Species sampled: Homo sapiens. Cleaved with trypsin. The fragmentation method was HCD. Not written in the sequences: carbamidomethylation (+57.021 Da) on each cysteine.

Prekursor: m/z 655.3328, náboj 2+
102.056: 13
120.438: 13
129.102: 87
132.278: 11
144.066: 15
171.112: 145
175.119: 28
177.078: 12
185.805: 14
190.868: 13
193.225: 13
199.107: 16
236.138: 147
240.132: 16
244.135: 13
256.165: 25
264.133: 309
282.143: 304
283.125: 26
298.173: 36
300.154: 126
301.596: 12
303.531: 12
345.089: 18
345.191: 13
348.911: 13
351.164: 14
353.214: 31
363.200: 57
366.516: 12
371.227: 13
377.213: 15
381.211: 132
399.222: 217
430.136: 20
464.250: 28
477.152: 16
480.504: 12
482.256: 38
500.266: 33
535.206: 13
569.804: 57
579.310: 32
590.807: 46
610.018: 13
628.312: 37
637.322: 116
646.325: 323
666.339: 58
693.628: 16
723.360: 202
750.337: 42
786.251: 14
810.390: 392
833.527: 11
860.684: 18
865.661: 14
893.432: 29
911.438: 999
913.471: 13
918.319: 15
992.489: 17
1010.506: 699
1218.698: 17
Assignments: 175.119 is y1 +R, 377.213 is y3 +TT, 579.310 is y5 +TT, 666.339 is y6 +S, 723.360 is y7 +G, 810.390 is y8 +S, 911.438 is y9 +T, 1010.506 is y10 +V, 569.804 is y11++ +K, 300.154 is b2 +[Acetyl]-EK, 399.222 is b3 +V, 500.266 is b4 +T, 893.432 is y9-H2O, 992.489 is y10-H2O, 282.143 is b2-H2O, 283.125 is b2-NH3, 381.211 is b3-H2O, 482.256 is b4-H2O, 144.066 is a1, 371.227 is a3, 646.325 is p-H2O++
Call: [Acetyl]-EKVTSGSTTTTR (prob. 99%)
PTMs: acetylation on the N-terminus
Precursor error: -0.8 ppm
Share of listed intensity explained: 71%
Backbone bonds with an ion: 9 of 11
Protein's organism: Homo sapiens